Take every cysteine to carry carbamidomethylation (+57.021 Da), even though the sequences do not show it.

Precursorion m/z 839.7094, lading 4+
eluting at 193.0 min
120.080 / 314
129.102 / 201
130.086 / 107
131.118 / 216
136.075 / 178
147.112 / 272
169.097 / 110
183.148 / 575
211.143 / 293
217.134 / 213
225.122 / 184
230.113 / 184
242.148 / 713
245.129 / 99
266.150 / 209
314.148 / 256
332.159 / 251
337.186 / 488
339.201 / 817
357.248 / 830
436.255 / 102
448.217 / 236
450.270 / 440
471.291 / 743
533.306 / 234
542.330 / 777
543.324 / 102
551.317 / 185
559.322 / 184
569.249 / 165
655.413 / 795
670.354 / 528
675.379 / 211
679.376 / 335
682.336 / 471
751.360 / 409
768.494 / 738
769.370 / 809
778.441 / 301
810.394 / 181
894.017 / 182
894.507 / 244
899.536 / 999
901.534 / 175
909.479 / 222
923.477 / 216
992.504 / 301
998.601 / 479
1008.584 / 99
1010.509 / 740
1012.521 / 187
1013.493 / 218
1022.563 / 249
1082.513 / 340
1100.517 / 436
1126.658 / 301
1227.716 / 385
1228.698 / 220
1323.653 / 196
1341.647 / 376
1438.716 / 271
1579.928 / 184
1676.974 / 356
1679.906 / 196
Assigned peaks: 147.11 = y1 | 357.25 = y3 | 471.29 = y4 | 542.33 = y5 | 655.41 = y6 | 768.49 = y7 | 899.54 = y8 | 450.27 = y8 2+ | 998.60 = y9 | 1126.66 = y10 | 1227.72 = y11 | 1579.93 = y15 | 1676.97 = y16 | 242.15 = b2 | 339.20 = b3 | 436.26 = b4 | 810.39 = b8 | 923.48 = b9 | 1010.51 = b10 | 1341.65 = b13 | 1438.72 = b14 | 129.10 = y1-H2O | 130.09 = y1-NH3 | 894.02 = y17-H2O 2+ | 894.51 = y17-NH3 2+ | 225.12 = b2-NH3 | 992.50 = b10-H2O | 1323.65 = b13-H2O | 169.10 = int PA | 183.15 = int PI-CO | 211.14 = int PI | 217.13 = int PF-CO | 230.11 = int TQ | 245.13 = int PF | 266.15 = int PPA | 314.15 = int SPF-H2O | 332.16 = int SPF | 337.19 = int PPAA | 533.31 = int PIQPP | 551.32 = int PPAAIT | 670.35 = int PFSPIQ | 120.08 = immonium F
Top candidate: LQPPSGTELSPFSPIQPPAAITQVMLLANPLK
Reliability: 99%
Modifications: none; Protein: ADP-ribosylation factor-binding protein GGA3 (GGA3, Q9NZ52); Protein's organism: Homo sapiens; Measured neutral mass: 3354.808 Da

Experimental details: Sample origin: Homo sapiens. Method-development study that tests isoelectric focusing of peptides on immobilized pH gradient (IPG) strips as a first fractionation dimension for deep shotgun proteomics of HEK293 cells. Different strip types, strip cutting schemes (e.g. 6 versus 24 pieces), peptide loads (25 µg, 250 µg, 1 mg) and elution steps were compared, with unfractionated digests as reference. Conditions of this sample: run type: fraction series; strain: HEK293; material: cells; dose: 1 mg peptide; fraction: 03. Digestion: trypsin. MS2 fragmentation method: HCD.